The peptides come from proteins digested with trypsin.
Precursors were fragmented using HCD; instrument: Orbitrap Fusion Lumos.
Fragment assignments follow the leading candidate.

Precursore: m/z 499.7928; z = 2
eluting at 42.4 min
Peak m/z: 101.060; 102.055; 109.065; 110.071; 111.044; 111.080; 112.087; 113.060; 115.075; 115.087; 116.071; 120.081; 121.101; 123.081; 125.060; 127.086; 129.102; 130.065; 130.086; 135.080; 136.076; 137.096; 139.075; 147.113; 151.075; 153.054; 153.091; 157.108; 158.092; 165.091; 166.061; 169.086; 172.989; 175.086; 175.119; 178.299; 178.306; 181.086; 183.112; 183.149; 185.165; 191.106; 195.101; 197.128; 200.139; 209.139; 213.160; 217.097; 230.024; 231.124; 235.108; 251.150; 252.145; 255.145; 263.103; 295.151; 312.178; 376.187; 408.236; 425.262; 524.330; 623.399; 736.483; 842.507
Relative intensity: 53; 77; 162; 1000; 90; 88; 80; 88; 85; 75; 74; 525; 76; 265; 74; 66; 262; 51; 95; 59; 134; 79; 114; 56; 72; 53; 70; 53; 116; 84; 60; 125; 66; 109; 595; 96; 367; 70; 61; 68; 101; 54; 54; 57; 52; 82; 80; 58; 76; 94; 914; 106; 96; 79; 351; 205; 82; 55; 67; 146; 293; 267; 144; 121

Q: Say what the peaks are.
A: 175.119 (y1), 312.178 (y2), 425.262 (y3), 524.330 (y4), 623.399 (y5), 736.483 (y6), 263.103 (b2), 376.187 (b3), 157.108 (y1-H2O), 158.092 (y1-NH3), 295.151 (y2-NH3), 408.236 (y3-NH3), 235.108 (a2), 185.165 (LV-CO internal), 213.160 (LV internal), 251.150 (IH internal), 110.071 (immonium H), 112.087 (immonium R-NH3), 120.081 (immonium F)

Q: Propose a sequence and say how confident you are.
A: DFLVVIHR
Reliability: high

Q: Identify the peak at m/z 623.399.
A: m/z 623.399 is y5: the last 5 residues (VVIHR), charge 1+.

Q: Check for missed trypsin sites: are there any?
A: No site was missed.